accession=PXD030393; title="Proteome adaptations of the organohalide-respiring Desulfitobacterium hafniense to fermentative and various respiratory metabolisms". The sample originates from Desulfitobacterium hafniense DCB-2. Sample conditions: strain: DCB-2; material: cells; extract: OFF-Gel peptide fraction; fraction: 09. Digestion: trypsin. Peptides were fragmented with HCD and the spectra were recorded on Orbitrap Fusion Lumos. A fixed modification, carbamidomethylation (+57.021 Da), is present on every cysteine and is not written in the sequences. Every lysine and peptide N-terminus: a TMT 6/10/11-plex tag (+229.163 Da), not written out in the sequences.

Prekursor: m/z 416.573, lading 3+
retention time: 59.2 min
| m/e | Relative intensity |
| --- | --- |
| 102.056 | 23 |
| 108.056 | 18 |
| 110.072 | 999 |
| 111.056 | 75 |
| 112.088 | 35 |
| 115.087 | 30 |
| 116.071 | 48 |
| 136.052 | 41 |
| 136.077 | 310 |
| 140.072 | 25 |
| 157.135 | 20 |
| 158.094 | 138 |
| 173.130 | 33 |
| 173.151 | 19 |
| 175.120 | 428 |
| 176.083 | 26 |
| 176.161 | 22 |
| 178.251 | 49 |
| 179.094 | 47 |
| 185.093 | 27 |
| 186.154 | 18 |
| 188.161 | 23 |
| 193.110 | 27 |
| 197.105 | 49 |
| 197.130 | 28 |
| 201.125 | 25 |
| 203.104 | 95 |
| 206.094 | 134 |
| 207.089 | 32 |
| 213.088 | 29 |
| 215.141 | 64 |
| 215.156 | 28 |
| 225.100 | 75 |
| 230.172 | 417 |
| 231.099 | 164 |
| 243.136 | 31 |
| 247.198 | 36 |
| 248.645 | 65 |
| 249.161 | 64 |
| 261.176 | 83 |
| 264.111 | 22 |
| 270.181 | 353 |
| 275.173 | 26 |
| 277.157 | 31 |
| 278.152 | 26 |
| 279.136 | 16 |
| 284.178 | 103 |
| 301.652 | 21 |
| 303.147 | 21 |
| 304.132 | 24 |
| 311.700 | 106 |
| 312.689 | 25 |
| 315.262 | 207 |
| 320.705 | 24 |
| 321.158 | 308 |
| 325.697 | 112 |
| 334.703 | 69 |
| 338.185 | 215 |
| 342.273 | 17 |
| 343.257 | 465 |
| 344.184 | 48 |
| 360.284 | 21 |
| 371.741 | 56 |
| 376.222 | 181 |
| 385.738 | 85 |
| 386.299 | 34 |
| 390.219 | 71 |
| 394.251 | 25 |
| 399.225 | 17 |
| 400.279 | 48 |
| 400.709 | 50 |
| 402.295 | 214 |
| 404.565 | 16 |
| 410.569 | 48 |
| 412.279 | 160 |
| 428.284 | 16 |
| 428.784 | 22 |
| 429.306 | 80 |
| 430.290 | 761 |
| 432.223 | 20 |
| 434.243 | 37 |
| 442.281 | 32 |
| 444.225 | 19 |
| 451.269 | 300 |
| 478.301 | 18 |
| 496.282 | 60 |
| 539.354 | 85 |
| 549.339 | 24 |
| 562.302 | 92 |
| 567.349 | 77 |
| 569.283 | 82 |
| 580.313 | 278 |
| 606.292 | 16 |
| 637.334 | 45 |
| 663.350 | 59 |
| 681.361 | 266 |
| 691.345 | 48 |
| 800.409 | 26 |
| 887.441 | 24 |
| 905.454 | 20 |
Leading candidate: LSHTEIYR
ID confidence: 0.99
Molecular formula: C53[13C]4H91N14[15N]O16 | Monoisotopic mass: 1246.6873 Da | Cleavages seen: 7 of 7 | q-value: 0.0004 | Taxon: Desulfitobacterium hafniense
Matched peaks:
110.072	H immonium
430.290	b2
343.257	b1
175.120	y1
230.172	whole tag
136.077	Y immonium
321.158	y2-NH3
451.269	y3
580.313	y4
681.361	y5
338.185	y2
402.295	a2
315.262	a1
231.099	internal TE
412.279	b2-H2O
158.094	y1-NH3
325.697	b4-H2O++
284.178	b3++
203.104	internal TE-CO
562.302	y4-H2O
539.354	a3
567.349	b3
225.100	internal SH
390.219	b5-H2O++
334.703	b4++
249.161	internal IY-CO
215.141	internal EI-CO
663.350	y5-H2O
400.709	y6-H2O++
197.105	internal SH-CO
410.569	prec-H2O+++
344.184	internal TEI
434.243	y3-NH3
112.088	R-NH3 immonium
207.089	internal SH-H2O
277.157	internal IY
243.136	internal EI
213.088	internal TE-H2O
800.409	y6-H2O
275.173	b3-H2O++
887.441	y7-H2O
549.339	b3-H2O
102.056	E immonium
905.454	y7
444.225	y7-H2O++
399.225	b5++